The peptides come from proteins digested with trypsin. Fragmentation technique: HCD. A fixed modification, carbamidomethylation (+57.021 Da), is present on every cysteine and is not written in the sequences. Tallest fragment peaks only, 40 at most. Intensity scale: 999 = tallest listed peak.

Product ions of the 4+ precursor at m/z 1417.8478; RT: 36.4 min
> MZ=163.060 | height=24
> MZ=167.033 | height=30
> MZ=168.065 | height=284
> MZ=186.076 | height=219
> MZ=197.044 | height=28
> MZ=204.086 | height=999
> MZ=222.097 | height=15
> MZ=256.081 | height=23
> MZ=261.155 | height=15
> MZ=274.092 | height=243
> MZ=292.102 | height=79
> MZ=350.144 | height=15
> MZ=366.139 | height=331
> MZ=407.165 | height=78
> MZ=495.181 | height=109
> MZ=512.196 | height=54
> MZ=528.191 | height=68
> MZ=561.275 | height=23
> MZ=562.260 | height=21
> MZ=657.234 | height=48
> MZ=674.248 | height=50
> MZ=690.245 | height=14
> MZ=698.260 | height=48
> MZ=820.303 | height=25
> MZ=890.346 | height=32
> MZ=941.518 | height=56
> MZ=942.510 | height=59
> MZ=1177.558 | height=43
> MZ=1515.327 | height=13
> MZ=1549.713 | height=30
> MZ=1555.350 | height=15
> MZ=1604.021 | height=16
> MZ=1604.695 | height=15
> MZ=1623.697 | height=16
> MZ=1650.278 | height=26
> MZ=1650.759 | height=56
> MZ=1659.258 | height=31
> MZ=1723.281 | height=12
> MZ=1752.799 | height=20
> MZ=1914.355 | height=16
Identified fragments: none made
Rank 1: no peptide assigned
Measured neutral mass: 5667.362 Da